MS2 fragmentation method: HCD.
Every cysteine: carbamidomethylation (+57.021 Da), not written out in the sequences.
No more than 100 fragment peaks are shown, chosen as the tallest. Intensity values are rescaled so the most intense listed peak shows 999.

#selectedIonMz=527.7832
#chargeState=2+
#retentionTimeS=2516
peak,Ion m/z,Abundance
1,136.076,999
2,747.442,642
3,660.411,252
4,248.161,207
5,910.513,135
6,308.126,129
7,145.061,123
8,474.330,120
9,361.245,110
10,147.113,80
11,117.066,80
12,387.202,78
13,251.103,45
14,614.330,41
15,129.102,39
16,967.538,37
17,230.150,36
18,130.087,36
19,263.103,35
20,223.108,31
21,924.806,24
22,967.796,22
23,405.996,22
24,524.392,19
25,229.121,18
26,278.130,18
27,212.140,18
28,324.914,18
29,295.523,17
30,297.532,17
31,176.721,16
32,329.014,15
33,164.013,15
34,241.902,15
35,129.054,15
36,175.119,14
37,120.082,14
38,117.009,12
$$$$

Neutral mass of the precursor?
It is 1053.552 Da, since (m/z − 1.00728) × 2 gives that value.

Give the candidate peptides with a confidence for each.
SGYSWLITK (confidence 0.99)

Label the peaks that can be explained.
ion	m/z
immonium Y	136.076
y6	747.442
y5	660.411
y2	248.161
y7	910.513
b3	308.126
b2	145.061
y4	474.330
y3	361.245
y1	147.113
a2	117.066
internal-SWL	387.202
internal-YS	251.103
y1-H2O	129.102
y2-H2O	230.150
y1-NH3	130.087
internal-YS-CO	223.108

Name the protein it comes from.
Histone-lysine N-methyltransferase PRDM7 (PRDM7, Q9NQW5), residues 289 to 297.

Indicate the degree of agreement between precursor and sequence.
Error +2.2 ppm vs. calculated m/z 527.7820.

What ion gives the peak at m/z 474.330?
m/z 474.330 is due to y4, that is, the last 4 residues (LITK), charge 1+.